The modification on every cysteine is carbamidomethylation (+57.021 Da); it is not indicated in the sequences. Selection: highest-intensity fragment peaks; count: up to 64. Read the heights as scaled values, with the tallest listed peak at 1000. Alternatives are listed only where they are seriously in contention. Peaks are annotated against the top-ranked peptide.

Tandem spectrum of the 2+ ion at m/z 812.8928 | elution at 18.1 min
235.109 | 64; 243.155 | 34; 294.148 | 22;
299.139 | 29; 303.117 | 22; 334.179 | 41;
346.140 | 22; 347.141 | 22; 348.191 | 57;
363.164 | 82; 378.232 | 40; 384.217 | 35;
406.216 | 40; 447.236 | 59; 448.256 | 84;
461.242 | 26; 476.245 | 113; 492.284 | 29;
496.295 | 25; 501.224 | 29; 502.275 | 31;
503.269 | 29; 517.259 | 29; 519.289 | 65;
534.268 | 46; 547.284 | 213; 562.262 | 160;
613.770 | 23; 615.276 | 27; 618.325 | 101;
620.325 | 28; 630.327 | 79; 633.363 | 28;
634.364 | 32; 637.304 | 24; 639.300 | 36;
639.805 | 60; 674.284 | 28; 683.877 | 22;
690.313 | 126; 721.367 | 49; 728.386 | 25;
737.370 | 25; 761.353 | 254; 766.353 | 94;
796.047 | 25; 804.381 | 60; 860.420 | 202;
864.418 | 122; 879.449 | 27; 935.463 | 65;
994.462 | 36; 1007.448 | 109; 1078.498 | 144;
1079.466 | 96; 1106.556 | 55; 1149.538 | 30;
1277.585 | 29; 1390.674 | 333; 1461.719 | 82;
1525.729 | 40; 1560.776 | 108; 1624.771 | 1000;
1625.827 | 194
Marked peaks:
* 235.109 = b_2
* 348.191 = b_3
* 447.236 = y_3
* 448.256 = a_5
* 476.245 = b_5
* 519.289 = a_6
* 547.284 = b_6
* 562.262 = y_4
* 618.325 = b_7
* 639.300 = y_12 2+
* 690.313 = y_5
* 761.353 = y_6
* 804.381 = prec-NH3 2+
* 860.420 = y_7
* 864.418 = b_9
* 935.463 = b_10
* 1007.448 = y_8
* 1078.498 = y_9
* 1149.538 = y_10
* 1277.585 = y_12
* 1390.674 = y_13
* 1461.719 = y_14
* 1624.771 = prec
Ranked matches:
* YALGAAAM[Oxidation]VAQDWNK - 0.99
Elemental formula: C72H109N19O22S
Precursor mass error: -0.3 ppm
Share of listed intensity explained: 67%
Cleavages seen: 11 of 14
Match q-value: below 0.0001
Protein: Tetratricopeptide repeat protein (Amuc_0543, B2UP11)
Taxon: Akkermansia muciniphila

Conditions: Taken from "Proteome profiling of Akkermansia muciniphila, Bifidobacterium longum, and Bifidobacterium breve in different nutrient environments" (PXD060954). The sample under study is from Akkermansia muciniphila ATCC BAA-835. The sample: strain: ATCC BAA-835; treatment: monoculture; medium: BHI base medium; material: cell pellet; time: 24 h. The proteins had been digested by trypsin. Recorded on timsTOF Pro.